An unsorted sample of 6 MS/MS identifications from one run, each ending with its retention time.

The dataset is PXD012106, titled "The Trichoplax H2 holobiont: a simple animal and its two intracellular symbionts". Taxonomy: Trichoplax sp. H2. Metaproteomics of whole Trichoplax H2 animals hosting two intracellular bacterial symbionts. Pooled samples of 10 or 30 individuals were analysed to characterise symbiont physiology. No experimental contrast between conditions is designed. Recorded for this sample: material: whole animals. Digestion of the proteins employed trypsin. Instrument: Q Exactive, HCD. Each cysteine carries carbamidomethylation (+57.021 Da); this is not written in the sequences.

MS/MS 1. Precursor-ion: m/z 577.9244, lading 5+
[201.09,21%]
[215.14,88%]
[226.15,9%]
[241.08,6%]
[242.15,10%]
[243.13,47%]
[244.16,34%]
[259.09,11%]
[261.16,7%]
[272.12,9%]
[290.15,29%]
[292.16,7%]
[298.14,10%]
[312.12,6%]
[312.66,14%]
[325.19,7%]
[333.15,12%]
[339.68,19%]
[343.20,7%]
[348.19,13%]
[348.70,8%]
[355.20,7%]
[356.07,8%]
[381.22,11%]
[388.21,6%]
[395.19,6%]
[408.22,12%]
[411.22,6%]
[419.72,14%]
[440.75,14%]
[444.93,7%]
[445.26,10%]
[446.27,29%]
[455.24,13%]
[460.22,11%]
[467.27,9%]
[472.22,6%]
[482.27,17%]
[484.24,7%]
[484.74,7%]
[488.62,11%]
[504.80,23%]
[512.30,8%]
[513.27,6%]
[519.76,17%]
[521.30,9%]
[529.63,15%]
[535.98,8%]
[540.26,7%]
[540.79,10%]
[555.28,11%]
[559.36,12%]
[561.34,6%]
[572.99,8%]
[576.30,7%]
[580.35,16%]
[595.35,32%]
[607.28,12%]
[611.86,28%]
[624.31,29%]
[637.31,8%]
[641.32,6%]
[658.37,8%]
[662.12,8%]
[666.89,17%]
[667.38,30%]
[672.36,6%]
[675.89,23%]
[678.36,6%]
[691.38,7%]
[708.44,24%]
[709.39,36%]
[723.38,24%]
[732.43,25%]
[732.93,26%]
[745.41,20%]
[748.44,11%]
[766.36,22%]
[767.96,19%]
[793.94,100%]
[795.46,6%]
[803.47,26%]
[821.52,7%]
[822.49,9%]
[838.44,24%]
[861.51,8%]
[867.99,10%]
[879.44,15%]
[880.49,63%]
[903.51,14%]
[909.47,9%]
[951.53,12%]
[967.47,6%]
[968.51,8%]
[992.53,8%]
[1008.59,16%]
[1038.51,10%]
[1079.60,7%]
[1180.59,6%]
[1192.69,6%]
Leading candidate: LEAARPALEEAEAALQTIKPSHIATVR (firm)
Matched peaks: 446.27 = y4; 559.36 = y5 +I; 880.49 = y8 +PSH; 440.75 = y8^2+; 1008.59 = y9 +K; 504.80 = y9^2+; 561.34 = y10^2+ +I; 611.86 = y11^2+ +T; 675.89 = y12^2+ +Q; 732.43 = y13^2+ +L; 488.62 = y13^3+; 767.96 = y14^2+ +A; 512.30 = y14^3+; 803.47 = y15^2+ +A; 535.98 = y15^3+; 867.99 = y16^2+ +E; 903.51 = y17^2+ +A; 243.13 = b2 +LE; 709.39 = b7; 355.20 = b7^2+; 822.49 = b8 +L; 951.53 = b9 +E; 540.79 = b10^2+ +E; 576.30 = b11^2+ +A; 666.89 = y12-H2O^2+; 667.38 = y12-NH3^2+; 691.38 = b7-H2O; 215.14 = a2; 272.12 = internal EAA; 325.19 = internal LQT-H2O; 343.20 = internal LQT; 411.22 = internal PALE; 540.26 = internal PALEE; 732.93 = y13^2+ 13C
RT (min): 412.0

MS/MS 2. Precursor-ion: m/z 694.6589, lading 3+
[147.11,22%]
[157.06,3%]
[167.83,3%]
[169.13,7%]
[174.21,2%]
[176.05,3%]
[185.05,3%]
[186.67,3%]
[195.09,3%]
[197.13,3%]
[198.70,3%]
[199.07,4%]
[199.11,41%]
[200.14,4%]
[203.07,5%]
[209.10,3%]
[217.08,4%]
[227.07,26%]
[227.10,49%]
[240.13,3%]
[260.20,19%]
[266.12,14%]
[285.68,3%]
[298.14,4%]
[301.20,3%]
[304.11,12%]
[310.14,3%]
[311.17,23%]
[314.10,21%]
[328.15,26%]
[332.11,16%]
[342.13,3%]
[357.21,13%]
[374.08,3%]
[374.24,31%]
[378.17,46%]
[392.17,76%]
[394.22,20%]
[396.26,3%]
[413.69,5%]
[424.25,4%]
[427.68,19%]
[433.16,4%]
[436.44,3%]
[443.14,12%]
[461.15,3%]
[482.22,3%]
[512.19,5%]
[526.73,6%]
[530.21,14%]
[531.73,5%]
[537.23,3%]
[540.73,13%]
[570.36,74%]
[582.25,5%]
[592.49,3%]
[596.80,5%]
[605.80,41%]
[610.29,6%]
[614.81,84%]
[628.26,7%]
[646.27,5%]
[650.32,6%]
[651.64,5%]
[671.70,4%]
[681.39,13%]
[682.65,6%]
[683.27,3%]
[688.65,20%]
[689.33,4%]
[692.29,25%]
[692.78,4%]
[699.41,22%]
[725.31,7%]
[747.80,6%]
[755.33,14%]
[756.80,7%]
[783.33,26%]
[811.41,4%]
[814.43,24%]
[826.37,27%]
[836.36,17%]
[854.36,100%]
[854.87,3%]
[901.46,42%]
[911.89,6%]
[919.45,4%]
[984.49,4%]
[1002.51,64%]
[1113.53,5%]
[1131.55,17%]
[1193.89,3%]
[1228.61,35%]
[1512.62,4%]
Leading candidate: [Acetyl]-SDSEKGHAPETSDEPVNLK (firm)
Matched peaks: 147.11 = y1 +K; 260.20 = y2 +L; 374.24 = y3 +N; 570.36 = y5 +PV; 285.68 = y5^2+; 699.41 = y6 +E; 814.43 = y7 +D; 901.46 = y8 +S; 1002.51 = y9 +T; 1131.55 = y10 +E; 1228.61 = y11 +P; 614.81 = y11^2+; 650.32 = y12^2+ +A; 811.41 = y15^2+ +KGH; 919.45 = y17^2+ +SE; 651.64 = y18^3+ +D; 332.11 = b3 +[Acetyl]-SDS; 461.15 = b4 +E; 646.27 = b6 +KG; 783.33 = b7 +H; 392.17 = b7^2+; 854.36 = b8 +A; 427.68 = b8^2+; 540.73 = b10^2+ +PE; 692.29 = b13^2+ +TSD; 1512.62 = b14 +E; 756.80 = b14^2+; 854.87 = b16^2+ +PV; 911.89 = b17^2+ +N; 357.21 = y3-NH3; 681.39 = y6-H2O; 605.80 = y11-H2O^2+; 227.07 = b2-H2O; 314.10 = b3-H2O; 443.14 = b4-H2O; 628.26 = b6-H2O; 836.36 = b8-H2O; 531.73 = b10-H2O^2+; 582.25 = b11-H2O^2+; 747.80 = b14-H2O^2+; 217.08 = a2; 304.11 = a3; 433.16 = a4; 755.33 = a7; 826.37 = a8; 688.65 = precursor-H2O^3+; 169.13 = internal PV-CO; 185.05 = internal DS-H2O; 195.09 = internal GH; 197.13 = internal PV; 199.11 = internal PE-CO; 203.07 = internal DS; 209.10 = internal HA; 227.10 = internal PE; 266.12 = internal GHA; 298.14 = internal APE; 310.14 = internal PET-H2O; 311.17 = internal PVN; 328.15 = internal PET; 342.13 = internal DEP; 394.22 = internal KGHA; 424.25 = internal PVNL; 530.21 = internal PETSD
RT (min): 88.3

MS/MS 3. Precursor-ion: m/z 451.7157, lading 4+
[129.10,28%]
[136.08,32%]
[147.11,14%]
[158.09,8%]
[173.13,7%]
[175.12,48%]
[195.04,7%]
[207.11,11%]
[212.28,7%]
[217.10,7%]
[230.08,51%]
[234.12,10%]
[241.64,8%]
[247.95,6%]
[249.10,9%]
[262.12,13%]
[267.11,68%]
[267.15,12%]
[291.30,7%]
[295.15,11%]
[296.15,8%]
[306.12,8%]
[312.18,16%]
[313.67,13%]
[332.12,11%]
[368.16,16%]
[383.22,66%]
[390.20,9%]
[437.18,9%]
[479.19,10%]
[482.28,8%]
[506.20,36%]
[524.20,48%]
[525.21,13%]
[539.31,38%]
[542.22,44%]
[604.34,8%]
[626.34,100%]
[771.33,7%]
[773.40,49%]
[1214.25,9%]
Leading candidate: HETSSIDNFFSGVAHR (firm)
Matched peaks: 175.12 = y1 +R; 312.18 = y2 +H; 383.22 = y3 +A; 482.28 = y4 +V; 241.64 = y4^2+; 539.31 = y5 +G; 626.34 = y6 +S; 313.67 = y6^2+; 773.40 = y7 +F; 267.11 = b2 +HE; 368.16 = b3 +T; 542.22 = b5 +SS; 158.09 = y1-NH3; 295.15 = y2-NH3; 249.10 = b2-H2O; 437.18 = b4-H2O; 230.08 = internal DN; 234.12 = internal NF-CO; 262.12 = internal NF
RT (min): 385.4

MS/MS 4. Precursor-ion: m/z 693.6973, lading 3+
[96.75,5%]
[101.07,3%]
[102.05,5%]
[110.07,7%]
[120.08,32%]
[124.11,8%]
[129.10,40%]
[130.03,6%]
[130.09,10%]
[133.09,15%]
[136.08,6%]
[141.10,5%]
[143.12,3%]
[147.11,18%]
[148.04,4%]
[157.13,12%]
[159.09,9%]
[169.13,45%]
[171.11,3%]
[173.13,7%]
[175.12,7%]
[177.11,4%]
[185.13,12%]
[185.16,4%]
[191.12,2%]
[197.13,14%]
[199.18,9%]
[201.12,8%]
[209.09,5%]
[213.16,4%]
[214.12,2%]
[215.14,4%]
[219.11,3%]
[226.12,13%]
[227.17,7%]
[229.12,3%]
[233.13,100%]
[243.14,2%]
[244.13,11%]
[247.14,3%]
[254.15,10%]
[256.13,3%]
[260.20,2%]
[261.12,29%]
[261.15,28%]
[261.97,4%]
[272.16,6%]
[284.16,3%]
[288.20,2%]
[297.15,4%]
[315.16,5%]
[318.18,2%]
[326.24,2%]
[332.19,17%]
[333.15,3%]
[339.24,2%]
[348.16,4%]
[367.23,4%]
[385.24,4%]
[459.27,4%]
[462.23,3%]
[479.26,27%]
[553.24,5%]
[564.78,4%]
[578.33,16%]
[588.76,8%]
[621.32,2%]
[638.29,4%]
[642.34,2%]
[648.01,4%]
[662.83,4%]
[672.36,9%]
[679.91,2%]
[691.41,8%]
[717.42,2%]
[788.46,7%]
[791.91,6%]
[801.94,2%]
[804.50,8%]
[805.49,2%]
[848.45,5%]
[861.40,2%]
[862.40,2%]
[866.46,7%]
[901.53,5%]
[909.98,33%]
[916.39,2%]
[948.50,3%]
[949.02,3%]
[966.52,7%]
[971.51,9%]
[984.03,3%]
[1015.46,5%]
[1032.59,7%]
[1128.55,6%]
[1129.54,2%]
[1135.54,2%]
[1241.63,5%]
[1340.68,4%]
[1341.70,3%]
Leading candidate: M[Oxidation]LSEDELRDAVLLVFANK (firm)
Matched peaks: 147.11 = y1 +K; 261.15 = y2 +N; 332.19 = y3 +A; 479.26 = y4 +F; 578.33 = y5 +V; 691.41 = y6 +L; 804.50 = y7 +L; 679.91 = y12^2+; 801.94 = y14^2+ +DE; 866.46 = y15^2+ +E; 966.52 = y17^2+ +LS; 261.12 = b2 +M[Oxidation]L; 348.16 = b3 +S; 553.24 = b9^2+; 588.76 = b10^2+ +A; 638.29 = b11^2+ +V; 129.10 = y1-H2O; 130.09 = y1-NH3; 244.13 = y2-NH3; 315.16 = y3-NH3; 462.23 = y4-NH3; 197.13 = b2-CH4SO; 284.16 = b3-CH4SO; 791.91 = b14-H2O^2+; 233.13 = a2; 672.36 = precursor-CH4SO^3+; 143.12 = internal AV-CO; 171.11 = internal AV; 173.13 = internal LS-CO; 185.16 = internal VL-CO; 191.12 = internal FA-CO; 199.18 = internal LL-CO; 201.12 = internal LS; 213.16 = internal VL; 219.11 = internal FA; 227.17 = internal LL; 247.14 = internal VF; 318.18 = internal VFA; 326.24 = internal VLL; 333.15 = internal FAN; 102.05 = imm E; 120.08 = imm F
RT (min): 414.5

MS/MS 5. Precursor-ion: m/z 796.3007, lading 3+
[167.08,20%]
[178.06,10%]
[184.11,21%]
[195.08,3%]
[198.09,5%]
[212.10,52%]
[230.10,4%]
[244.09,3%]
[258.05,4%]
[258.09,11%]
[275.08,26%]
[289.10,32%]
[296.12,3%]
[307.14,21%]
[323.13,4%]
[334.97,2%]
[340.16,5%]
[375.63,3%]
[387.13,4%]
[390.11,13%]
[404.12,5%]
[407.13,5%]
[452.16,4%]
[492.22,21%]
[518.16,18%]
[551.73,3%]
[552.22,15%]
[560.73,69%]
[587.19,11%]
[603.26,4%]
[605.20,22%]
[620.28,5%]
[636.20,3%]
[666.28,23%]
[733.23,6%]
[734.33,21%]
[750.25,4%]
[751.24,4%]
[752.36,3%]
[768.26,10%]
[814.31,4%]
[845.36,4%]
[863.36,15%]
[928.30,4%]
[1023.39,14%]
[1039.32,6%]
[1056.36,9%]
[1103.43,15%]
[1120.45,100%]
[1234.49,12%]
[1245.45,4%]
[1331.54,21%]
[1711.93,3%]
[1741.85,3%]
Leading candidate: NCDQSYCQPNPCENQGQCK (firm)
Matched peaks: 307.14 = y2 +CK; 492.22 = y4 +GQ; 620.28 = y5 +Q; 734.33 = y6 +N; 863.36 = y7 +E; 1023.39 = y8 +C; 1120.45 = y9 +P; 560.73 = y9^2+; 1234.49 = y10 +N; 1331.54 = y11 +P; 666.28 = y11^2+; 275.08 = b2 +NC; 390.11 = b3 +D; 518.16 = b4 +Q; 605.20 = b5 +S; 768.26 = b6 +Y; 928.30 = b7 +C; 1056.36 = b8 +Q; 603.26 = y5-NH3; 845.36 = y7-H2O; 1103.43 = y9-NH3; 551.73 = y9-H2O^2+; 552.22 = y9-NH3^2+; 258.05 = b2-NH3; 587.19 = b5-H2O; 750.25 = b6-H2O; 751.24 = b6-NH3; 1039.32 = b8-NH3; 184.11 = internal PN-CO; 212.10 = internal PN; 230.10 = internal PC-CO; 244.09 = internal DQ; 258.09 = internal PC; 289.10 = internal CQ; 340.16 = internal QPN; 387.13 = internal PCE; 404.12 = internal CDQ
RT (min): 66.8

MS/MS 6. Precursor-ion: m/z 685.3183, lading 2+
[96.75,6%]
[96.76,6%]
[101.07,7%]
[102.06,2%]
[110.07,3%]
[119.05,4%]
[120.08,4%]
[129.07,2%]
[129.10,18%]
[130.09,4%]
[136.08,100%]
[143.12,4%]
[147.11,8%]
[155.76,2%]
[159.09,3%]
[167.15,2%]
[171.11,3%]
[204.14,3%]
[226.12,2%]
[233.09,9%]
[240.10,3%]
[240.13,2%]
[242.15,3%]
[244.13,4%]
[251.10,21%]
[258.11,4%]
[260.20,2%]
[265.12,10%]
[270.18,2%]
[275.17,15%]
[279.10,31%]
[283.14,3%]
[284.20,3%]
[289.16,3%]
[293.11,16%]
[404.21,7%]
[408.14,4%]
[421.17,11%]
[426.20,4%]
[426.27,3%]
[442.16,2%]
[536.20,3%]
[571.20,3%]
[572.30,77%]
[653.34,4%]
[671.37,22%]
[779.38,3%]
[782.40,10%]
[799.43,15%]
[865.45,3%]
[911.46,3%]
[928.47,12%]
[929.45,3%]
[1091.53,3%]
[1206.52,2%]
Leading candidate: YDYEQVPAEGAK (firm)
Matched peaks: 147.11 = y1 +K; 275.17 = y3 +GA; 404.21 = y4 +E; 572.30 = y6 +PA; 671.37 = y7 +V; 799.43 = y8 +Q; 928.47 = y9 +E; 1091.53 = y10 +Y; 279.10 = b2 +YD; 442.16 = b3 +Y; 571.20 = b4 +E; 129.10 = y1-H2O; 130.09 = y1-NH3; 782.40 = y8-NH3; 251.10 = a2; 129.07 = internal GA; 240.10 = internal EQ-H2O; 258.11 = internal EQ; 265.12 = internal YE-CO; 293.11 = internal YE; 408.14 = internal DYE; 421.17 = internal YEQ; 426.20 = internal PAEGA; 536.20 = internal DYEQ; 101.07 = imm Q; 102.06 = imm E; 136.08 = imm Y
RT (min): 105.3